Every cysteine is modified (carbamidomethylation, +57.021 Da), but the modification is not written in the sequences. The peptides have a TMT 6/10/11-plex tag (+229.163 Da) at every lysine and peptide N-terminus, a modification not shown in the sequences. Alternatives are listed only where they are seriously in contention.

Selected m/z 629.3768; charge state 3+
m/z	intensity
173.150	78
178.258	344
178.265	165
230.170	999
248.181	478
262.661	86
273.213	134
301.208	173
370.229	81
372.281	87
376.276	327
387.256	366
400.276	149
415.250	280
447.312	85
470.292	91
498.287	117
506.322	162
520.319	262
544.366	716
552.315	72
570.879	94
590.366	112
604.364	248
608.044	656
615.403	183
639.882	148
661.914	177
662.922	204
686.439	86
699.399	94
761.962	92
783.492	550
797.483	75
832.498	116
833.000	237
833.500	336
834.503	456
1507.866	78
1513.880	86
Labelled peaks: 376.276 [y1 +K]; 447.312 [y2 +A]; 544.366 [y3 +P]; 615.403 [y4 +A]; 686.439 [y5 +A]; 783.492 [y6 +P]; 570.879 [y7(2+) +K]; 662.922 [y9(2+) +PS]; 301.208 [b1 +A]; 415.250 [b2 +N]; 552.315 [b6(2+)]; 498.287 [b3-CH4SO]; 273.213 [a1]; 387.256 [a2]; 608.044 [precursor-CH4SO(3+)]; 230.170 [intact tag]
Proposed peptide: ANM[Oxidation]PSKPAAPAK [99%]
Mods: oxidation on M3
Molecular formula: C75[13C]12H147N18[15N]3O22S
Bonds covered: 10 of 11
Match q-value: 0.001

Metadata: The sample analysed here came from Cricetulus griseus. Conditions of this sample: tmt channels: CHO-K1-IgG cells, CHL-YN-IgG cells, lung tissue (triplicates); fraction: 24. Enzymatic digestion was performed using trypsin. MS2 spectra: HCD, acquired on Orbitrap Fusion Lumos.